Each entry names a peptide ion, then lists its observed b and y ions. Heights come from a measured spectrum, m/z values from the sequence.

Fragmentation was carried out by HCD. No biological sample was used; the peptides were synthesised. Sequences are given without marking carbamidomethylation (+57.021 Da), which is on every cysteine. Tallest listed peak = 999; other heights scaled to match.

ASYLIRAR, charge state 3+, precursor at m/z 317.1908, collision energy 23
159.076(50) = b2
175.119(19) = y1
246.156(6) = y2
258.174(36) = y4^2
314.716(107) = y5^2
396.248(678) = y6^2
402.257(5) = y3
439.764(999) = y7^2
515.341(9) = y4
628.425(7) = y5
704.409(8) = b6

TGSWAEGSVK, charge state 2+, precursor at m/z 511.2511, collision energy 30
147.113(275) = y1
159.076(466) = b2
246.108(118) = b3
246.181(54) = y2
333.213(44) = y3
388.701(104) = y7^2
390.235(199) = y4
519.277(305) = y5
590.314(999) = y6
776.394(430) = y7
863.426(376) = y8
920.447(216) = y9

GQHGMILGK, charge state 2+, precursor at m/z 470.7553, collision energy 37
147.113(589) = y1
186.087(136) = b2
204.134(999) = y2
317.218(452) = y3
323.146(120) = b3
378.215(399) = y7^2
380.168(242) = b4
430.302(90) = y4
511.208(343) = b5
561.343(56) = y5
618.364(370) = y6
624.292(245) = b6
755.423(165) = y7

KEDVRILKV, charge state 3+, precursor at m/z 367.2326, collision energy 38
118.086(856) = y1
246.181(372) = y2
258.145(69) = b2
314.674(250) = b5^2
314.729(113) = y5^2
359.265(42) = y3
364.263(58) = y6^2
373.172(229) = b3
427.758(62) = b7^2
472.349(44) = y4
628.341(171) = b5
628.450(999) = y5
741.425(60) = b6
842.546(90) = y7
854.509(476) = b7

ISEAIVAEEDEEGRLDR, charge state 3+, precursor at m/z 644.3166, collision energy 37
175.119(754) = y1
201.123(379) = b2
280.169(76) = y4^2
290.146(38) = y2
308.680(101) = y5^2
330.166(97) = b3
373.201(226) = y6^2
401.203(326) = b4
403.230(81) = y3
437.723(471) = y7^2
495.236(214) = y8^2
559.757(233) = y9^2
616.353(61) = y5
624.279(215) = y10^2
659.797(645) = y11^2
709.331(999) = y12^2
765.873(451) = y13^2
801.392(438) = y14^2
865.913(282) = y15^2
909.429(514) = y16^2

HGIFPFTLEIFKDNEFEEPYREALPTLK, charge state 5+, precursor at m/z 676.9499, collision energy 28
147.113(64) = y1
260.197(38) = y2
276.650(272) = b5^2
308.172(79) = b3
350.184(41) = b6^2
400.708(183) = b7^2
455.240(772) = b4
457.250(77) = b8^2
458.297(84) = y4
531.615(19) = y13^3
552.293(45) = b5
594.343(185) = y10^2
658.864(151) = y11^2
693.685(114) = y17^3
699.361(373) = b6
723.385(230) = y12^2
742.707(346) = y18^3
780.402(589) = y19^3
796.920(198) = y13^2
800.409(332) = b7
818.727(35) = b20^3
823.416(999) = y20^3
830.430(32) = b14^2
861.111(564) = y21^3
861.441(839) = y14^2
894.794(444) = y22^3
913.493(81) = b8
918.462(54) = y15^2
943.816(40) = y23^3
975.976(95) = y16^2
1040.023(74) = y17^2
1042.536(87) = b9
1113.557(59) = y18^2

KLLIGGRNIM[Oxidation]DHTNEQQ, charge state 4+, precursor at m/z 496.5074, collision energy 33
147.076(999) = y1
242.186(145) = b2
275.135(10) = y2
355.270(176) = b3
426.774(24) = b8^2
455.587(52) = b12^3
468.354(50) = b4
489.270(105) = b13^3
527.284(364) = b14^3
570.298(501) = b15^3
612.984(130) = b16^3
614.348(55) = b11^2
682.877(73) = b12^2
854.944(105) = b15^2